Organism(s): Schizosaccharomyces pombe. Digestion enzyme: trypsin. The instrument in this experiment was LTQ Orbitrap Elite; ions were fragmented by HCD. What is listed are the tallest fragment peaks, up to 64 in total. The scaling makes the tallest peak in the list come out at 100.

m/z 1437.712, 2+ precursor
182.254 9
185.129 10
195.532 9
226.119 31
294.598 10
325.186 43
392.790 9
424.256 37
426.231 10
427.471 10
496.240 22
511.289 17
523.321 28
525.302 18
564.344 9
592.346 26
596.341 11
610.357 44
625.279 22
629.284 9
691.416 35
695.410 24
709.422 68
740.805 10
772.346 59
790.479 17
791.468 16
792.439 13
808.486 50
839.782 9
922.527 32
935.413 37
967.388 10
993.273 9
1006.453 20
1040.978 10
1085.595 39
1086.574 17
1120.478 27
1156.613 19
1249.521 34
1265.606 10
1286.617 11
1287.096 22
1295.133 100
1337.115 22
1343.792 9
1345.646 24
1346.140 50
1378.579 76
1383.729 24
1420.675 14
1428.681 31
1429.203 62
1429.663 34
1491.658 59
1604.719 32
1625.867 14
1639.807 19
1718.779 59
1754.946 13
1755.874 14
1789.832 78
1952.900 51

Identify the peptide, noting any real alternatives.
IATPQVVVNYANLLEENAYFEDSFK (99%)

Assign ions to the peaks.
mz,ion
185.129,b2
226.119,internal PQ
325.186,internal PQV
424.256,internal PQVV
426.231,internal TPQV
496.240,y4
511.289,b5
523.321,internal PQVVV
592.346,b6-H2O
610.357,b6
625.279,y5
691.416,b7-H2O
709.422,b7
772.346,y6
790.479,b8-H2O
791.468,b8-NH3
808.486,b8
922.527,b9
935.413,y7
1006.453,y8
1085.595,b10
1120.478,y9
1249.521,y10
1286.617,y22-NH3++
1295.133,y22++
1337.115,y23-NH3++
1345.646,y23++
1346.140,y23++ isotope
1378.579,y11
1428.681,p-H2O++
1429.203,p-NH3++
1491.658,y12
1604.719,y13
1625.867,b15
1718.779,y14
1754.946,b16
1789.832,y15
1952.900,y16

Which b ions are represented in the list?
b2, b5, b6, b7, b8, b9, b10, b15 and b16.